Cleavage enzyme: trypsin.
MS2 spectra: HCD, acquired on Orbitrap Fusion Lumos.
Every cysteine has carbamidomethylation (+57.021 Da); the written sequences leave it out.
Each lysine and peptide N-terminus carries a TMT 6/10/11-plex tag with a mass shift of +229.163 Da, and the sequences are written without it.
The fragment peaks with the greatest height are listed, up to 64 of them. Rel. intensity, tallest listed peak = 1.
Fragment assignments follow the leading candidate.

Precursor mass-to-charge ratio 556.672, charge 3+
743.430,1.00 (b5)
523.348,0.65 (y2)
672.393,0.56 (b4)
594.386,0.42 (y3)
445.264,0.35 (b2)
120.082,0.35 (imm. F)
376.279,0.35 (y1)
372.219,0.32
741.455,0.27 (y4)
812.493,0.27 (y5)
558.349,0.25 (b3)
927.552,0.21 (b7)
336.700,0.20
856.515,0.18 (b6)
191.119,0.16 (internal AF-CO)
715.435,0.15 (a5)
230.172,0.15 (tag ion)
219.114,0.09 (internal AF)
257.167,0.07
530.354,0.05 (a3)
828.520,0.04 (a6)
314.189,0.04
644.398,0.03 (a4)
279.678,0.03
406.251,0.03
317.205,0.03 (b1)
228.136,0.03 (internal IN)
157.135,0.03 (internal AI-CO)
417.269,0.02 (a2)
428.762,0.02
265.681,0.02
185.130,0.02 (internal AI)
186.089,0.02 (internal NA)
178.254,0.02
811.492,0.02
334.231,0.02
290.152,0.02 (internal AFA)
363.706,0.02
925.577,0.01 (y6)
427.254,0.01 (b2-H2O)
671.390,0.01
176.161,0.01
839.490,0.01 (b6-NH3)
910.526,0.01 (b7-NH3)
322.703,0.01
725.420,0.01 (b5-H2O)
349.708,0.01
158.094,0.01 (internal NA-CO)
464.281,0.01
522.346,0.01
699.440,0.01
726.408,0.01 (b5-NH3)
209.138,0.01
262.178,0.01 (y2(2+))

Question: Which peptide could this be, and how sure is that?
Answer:
  SQINAIAFAFK (almost certain)

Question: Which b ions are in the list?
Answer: b1, b2, b3, b4, b5, b6 and b7.

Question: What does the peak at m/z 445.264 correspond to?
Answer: For m/z 445.264, the assignment is b2: the first 2 residues (SQ), charge 1+.